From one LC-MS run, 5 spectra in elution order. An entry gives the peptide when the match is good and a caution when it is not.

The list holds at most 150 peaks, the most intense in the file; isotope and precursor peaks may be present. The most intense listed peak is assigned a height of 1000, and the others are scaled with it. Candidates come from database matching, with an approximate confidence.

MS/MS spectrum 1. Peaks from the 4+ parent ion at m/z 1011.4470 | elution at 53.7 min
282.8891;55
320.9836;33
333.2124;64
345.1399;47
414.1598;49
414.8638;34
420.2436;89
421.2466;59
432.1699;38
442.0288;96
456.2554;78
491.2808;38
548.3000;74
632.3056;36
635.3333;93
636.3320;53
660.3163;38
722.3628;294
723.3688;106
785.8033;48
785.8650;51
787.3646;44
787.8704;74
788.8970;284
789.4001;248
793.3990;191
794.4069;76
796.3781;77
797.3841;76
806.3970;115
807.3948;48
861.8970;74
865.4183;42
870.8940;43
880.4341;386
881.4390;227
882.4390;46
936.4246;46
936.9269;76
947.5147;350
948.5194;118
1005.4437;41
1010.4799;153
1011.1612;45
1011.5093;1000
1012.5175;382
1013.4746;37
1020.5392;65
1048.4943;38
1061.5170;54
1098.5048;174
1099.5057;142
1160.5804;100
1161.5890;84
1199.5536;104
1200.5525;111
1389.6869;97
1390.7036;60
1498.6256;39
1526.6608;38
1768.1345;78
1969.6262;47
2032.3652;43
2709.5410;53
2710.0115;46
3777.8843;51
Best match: unknown

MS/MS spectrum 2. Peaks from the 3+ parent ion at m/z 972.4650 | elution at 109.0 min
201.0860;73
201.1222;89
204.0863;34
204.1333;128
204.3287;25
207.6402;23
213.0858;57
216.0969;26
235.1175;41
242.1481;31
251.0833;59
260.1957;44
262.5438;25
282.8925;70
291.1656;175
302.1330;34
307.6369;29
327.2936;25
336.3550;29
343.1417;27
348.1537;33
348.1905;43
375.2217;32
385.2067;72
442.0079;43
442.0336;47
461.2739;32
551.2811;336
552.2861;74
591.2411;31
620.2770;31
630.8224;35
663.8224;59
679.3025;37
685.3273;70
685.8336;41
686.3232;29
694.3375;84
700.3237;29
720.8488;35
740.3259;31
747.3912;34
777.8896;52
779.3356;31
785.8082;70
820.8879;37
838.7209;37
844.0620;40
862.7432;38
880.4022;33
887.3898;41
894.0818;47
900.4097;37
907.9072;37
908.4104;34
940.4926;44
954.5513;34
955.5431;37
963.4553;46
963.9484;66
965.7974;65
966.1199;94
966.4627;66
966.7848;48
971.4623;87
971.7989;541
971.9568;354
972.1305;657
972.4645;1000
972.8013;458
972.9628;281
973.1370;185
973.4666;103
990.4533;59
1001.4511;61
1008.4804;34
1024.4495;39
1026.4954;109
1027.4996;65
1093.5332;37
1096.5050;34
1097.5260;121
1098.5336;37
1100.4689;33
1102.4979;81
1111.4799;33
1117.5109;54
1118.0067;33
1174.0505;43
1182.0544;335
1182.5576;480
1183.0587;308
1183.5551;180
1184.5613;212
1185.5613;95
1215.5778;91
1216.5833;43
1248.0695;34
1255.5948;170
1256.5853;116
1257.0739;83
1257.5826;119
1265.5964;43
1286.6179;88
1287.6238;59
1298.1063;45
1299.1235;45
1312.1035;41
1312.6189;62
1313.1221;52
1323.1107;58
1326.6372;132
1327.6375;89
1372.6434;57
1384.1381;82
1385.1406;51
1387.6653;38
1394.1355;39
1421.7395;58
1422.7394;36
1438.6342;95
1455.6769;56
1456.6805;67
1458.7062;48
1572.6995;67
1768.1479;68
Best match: unidentified

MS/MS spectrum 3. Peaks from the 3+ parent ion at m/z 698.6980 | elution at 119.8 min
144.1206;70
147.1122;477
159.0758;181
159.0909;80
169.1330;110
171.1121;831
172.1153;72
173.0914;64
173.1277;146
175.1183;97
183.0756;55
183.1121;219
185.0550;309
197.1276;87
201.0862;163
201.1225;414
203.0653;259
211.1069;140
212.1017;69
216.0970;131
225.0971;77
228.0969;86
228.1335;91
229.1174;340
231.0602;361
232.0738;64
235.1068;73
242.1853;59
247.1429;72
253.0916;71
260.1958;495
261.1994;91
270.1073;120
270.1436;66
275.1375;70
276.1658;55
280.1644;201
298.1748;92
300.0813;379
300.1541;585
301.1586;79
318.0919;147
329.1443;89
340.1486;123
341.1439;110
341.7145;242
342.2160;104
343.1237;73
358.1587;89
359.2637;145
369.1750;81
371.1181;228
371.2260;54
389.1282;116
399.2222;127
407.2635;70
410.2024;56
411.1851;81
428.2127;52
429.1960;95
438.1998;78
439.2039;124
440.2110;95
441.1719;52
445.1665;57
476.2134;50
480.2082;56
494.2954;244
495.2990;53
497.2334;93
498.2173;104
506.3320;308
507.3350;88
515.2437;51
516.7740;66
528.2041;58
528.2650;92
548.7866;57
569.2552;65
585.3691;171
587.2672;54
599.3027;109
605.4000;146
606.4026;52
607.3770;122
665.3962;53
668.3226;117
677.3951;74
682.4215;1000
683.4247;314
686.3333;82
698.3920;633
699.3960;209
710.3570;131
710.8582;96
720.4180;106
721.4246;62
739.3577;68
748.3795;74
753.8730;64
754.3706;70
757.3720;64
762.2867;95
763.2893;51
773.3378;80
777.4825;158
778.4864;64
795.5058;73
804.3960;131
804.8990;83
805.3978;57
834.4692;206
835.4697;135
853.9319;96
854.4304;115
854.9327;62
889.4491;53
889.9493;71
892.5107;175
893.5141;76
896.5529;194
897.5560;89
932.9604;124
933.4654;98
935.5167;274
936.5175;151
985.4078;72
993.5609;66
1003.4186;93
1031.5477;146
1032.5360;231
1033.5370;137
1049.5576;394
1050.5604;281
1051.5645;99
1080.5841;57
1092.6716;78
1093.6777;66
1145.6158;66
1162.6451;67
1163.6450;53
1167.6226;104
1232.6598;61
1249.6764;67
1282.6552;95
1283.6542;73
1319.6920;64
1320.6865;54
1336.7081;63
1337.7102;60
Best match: unidentified

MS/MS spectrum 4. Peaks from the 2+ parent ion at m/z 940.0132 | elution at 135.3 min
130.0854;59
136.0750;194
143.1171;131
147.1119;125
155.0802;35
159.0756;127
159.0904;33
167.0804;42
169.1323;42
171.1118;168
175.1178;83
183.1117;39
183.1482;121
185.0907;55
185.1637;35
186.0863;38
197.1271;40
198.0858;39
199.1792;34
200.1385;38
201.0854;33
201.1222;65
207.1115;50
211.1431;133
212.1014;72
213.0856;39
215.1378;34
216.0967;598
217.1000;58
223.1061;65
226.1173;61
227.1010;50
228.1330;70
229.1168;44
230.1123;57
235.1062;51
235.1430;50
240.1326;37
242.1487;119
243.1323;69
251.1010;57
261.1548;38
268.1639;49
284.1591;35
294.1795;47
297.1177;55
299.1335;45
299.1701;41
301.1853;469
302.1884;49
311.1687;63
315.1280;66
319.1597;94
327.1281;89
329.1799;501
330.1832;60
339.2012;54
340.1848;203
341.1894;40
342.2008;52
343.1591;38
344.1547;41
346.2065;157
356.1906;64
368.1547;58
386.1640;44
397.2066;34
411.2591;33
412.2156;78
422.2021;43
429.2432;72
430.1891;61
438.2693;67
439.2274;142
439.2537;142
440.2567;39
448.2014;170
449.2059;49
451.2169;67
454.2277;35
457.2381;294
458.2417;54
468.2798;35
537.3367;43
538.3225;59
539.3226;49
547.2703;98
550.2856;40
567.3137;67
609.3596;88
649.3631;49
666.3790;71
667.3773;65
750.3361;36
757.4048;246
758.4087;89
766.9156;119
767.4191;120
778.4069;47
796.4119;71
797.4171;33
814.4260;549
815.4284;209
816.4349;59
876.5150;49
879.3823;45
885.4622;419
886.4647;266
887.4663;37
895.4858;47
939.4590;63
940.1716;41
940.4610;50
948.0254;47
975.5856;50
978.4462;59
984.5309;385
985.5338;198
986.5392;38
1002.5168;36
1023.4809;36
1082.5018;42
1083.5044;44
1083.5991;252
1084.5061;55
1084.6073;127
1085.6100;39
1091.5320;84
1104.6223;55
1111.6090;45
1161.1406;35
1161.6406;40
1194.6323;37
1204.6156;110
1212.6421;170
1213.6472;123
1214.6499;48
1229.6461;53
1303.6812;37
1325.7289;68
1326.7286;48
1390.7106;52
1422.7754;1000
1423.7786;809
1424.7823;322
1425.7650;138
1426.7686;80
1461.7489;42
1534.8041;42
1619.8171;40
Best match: no reliable match

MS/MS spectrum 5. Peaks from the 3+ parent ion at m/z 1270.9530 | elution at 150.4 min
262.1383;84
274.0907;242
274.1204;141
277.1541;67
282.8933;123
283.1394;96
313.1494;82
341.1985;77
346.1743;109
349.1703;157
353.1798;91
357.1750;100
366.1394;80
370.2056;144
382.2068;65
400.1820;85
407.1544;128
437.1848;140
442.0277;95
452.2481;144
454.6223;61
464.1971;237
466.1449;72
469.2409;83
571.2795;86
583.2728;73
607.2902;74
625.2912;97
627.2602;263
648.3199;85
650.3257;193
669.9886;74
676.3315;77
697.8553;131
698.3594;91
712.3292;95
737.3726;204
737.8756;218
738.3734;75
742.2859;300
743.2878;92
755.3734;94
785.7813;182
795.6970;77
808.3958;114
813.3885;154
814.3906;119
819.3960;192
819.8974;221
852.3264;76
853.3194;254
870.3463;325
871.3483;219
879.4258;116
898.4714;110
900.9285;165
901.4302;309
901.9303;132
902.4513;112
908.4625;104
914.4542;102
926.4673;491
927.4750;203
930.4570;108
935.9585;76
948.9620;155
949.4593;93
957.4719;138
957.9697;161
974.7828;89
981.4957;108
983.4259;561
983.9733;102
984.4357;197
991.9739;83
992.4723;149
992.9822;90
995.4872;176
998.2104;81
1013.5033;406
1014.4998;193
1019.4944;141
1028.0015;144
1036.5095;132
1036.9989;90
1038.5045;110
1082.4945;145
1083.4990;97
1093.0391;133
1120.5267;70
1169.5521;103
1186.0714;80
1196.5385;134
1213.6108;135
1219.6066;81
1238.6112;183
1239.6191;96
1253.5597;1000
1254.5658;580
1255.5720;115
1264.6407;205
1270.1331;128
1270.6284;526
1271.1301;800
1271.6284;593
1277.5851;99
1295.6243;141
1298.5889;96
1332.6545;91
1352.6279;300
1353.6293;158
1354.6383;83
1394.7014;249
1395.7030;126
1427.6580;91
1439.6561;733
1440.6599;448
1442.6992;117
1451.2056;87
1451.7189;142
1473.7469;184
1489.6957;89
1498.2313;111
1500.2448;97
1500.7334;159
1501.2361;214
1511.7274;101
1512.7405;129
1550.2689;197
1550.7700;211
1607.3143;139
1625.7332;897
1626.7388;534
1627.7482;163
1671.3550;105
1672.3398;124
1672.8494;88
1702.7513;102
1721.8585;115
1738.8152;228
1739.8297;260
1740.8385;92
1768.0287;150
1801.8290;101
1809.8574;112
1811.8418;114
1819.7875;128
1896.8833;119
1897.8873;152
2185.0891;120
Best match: not identified

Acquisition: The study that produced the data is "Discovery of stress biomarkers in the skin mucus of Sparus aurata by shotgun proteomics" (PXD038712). Species of origin: Sparus aurata. The digestion used trypsin. Data were collected on Q Exactive.